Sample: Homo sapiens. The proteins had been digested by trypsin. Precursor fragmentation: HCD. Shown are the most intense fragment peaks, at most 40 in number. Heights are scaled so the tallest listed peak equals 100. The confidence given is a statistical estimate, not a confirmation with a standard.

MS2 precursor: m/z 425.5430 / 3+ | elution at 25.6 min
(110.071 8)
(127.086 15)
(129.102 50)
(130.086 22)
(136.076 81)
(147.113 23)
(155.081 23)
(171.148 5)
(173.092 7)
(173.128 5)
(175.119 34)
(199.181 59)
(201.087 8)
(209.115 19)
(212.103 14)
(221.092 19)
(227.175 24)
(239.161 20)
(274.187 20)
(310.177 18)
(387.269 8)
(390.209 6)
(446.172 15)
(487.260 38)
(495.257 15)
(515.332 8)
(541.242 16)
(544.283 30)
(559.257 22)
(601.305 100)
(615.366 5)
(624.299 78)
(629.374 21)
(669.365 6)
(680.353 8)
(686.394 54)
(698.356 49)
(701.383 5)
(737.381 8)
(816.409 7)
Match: AGM(+15.99)TSLPGGPQSR - 99%
Chemical formula: C51H87N17O19S; Mass error: -1.0 ppm; Intensity explained: 32%; Protein: Disintegrin and metalloproteinase domain-containing protein 33 (ADAM33, Q9BZ11); Protein positions: 188-200; Order not fixed by the main ion series: A1-L6, Q11-S12
Interpreted peaks:
175.119	y1+
212.103	b3-CH4SO+
390.209	y3+
446.172	b5-H2O+
487.260	y4+
544.283	y5+
559.257	b6-H2O+
601.305	y6+
698.356	y7+